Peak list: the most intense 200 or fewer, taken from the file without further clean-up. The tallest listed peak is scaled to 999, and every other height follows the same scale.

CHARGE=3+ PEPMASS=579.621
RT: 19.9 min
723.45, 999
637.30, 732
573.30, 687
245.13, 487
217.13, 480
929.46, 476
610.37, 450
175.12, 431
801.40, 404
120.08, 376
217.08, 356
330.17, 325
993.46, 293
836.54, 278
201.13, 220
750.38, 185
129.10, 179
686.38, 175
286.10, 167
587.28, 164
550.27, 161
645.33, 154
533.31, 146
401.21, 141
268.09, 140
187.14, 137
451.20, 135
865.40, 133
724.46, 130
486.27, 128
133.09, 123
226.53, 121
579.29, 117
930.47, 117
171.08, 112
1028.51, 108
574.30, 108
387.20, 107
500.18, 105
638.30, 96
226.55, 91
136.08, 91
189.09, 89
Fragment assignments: 120.08 imm. F, 175.12 y1, 189.09 a2, 217.08 b2, 330.17 b3, 387.20 y3-CH4SO, 401.21 b4, 451.20 y3, 486.27 y4-CH4SO, 550.27 y4, 573.30 y5-CH4SO, 574.30 y5-CH4SO 13C, 587.28 internal PFVGAD, 637.30 y5, 638.30 y5 13C, 645.33 b6, 686.38 y6-CH4SO, 750.38 y6, 865.40 y7, 929.46 y9-CH4SO, 930.47 y9-CH4SO 13C, 993.46 y9
Top candidate: TDLAPFVGADLSVM[Oxidation]ER [0.99]
Chemical formula: C75H121N19O26S
Theoretical neutral mass: 1735.8451 Da
Backbone bonds with an ion: 11 of 15
Precursor neutral mass: 1735.841 Da

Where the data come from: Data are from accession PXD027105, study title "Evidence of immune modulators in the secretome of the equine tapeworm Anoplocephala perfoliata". The enzyme used for digestion was trypsin. For these measurements the instrument was Q Exactive HF.